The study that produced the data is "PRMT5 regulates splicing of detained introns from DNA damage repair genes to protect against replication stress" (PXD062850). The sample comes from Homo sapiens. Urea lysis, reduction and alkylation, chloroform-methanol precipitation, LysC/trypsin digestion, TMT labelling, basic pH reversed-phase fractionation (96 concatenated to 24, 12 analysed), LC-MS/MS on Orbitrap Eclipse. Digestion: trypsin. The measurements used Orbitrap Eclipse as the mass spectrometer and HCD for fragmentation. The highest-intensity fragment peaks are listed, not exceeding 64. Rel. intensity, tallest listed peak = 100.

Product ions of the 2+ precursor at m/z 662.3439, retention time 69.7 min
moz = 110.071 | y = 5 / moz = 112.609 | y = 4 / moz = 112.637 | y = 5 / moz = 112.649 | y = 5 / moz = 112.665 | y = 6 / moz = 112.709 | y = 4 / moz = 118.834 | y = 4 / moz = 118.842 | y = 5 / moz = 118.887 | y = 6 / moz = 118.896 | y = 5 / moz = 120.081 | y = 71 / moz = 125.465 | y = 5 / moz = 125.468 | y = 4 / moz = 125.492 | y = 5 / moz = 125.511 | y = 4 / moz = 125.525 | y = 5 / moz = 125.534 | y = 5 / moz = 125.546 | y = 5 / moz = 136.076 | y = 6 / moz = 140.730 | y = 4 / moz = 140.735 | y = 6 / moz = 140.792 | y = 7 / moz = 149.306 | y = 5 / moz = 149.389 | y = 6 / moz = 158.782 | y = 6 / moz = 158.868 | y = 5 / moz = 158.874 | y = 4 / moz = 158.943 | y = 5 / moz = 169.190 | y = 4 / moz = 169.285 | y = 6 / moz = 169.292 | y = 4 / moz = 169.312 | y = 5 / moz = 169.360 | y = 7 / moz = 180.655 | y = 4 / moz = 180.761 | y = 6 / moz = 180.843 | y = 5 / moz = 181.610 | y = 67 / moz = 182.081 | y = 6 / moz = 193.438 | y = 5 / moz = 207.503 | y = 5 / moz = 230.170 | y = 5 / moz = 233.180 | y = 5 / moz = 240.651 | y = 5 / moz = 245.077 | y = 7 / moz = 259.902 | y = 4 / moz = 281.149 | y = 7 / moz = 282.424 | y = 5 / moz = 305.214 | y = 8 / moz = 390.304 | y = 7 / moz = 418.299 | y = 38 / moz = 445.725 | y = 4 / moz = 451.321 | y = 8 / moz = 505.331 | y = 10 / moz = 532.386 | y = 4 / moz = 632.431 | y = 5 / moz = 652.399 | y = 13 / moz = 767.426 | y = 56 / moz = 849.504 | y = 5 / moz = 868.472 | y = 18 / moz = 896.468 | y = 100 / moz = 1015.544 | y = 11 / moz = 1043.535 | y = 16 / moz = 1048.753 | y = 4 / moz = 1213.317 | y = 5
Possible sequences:
1. (+304.21)-ISFDEFVY - high, 99%
Mods: a TMTpro tag on the N-terminus
Elemental formula: C58[13C]7H91N9[15N]2O18
Calculated mass: 1322.6719 Da
Share of listed intensity explained: 55%
Backbone bonds with an ion: 7 of 7
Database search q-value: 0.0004
Protein's organism: Homo sapiens
Precursor neutral mass: 1322.673 Da
Peak assignments: 120.081 [immonium F]; 136.076 [immonium Y]; 182.081 [y1]; 245.077 [int DE]; 281.149 [y2]; 305.214 [cleaved tag]; 390.304 [a1]; 418.299 [b1]; 505.331 [b2]; 652.399 [b3]; 767.426 [b4]; 868.472 [a5]; 896.468 [b5]; 1015.544 [a6]; 1043.535 [b6]